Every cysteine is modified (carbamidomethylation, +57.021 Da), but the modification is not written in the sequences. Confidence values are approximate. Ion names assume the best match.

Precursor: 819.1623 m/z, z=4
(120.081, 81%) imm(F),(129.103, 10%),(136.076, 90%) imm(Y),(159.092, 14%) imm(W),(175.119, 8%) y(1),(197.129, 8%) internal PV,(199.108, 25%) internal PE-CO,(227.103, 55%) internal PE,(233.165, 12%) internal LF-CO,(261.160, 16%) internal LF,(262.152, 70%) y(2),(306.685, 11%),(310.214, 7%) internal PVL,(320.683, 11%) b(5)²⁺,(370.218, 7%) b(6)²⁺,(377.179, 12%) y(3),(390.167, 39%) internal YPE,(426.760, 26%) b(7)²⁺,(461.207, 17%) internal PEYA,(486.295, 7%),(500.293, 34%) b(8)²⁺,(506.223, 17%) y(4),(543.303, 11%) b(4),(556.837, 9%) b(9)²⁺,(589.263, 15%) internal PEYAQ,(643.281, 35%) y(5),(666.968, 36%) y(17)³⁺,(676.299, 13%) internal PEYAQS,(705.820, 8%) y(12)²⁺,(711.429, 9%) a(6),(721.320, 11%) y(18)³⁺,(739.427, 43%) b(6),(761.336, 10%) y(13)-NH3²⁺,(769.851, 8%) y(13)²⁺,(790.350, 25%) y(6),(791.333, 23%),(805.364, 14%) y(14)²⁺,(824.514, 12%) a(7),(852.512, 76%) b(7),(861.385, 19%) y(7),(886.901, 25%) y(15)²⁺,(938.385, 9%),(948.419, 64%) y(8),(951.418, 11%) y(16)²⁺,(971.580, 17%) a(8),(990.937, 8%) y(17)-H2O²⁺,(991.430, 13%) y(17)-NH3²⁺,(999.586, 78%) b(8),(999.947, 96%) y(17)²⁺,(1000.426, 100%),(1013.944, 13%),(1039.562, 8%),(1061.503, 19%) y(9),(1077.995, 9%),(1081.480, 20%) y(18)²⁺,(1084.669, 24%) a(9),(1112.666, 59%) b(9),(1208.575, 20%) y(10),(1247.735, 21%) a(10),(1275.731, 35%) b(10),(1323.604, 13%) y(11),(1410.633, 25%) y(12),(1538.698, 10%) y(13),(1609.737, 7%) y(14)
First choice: RLSWPVLFLYPEYAQSDFISAFHEDSR (very likely, 90%)
Chemical formula: C154H217N37O43; Mass error: +8.2 ppm; Matched intensity: 89%; Source protein: Tetratricopeptide repeat protein 4 (TTC4, O95801); Protein's organism: Homo sapiens

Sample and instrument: Species: Homo sapiens. Fragmentation: HCD.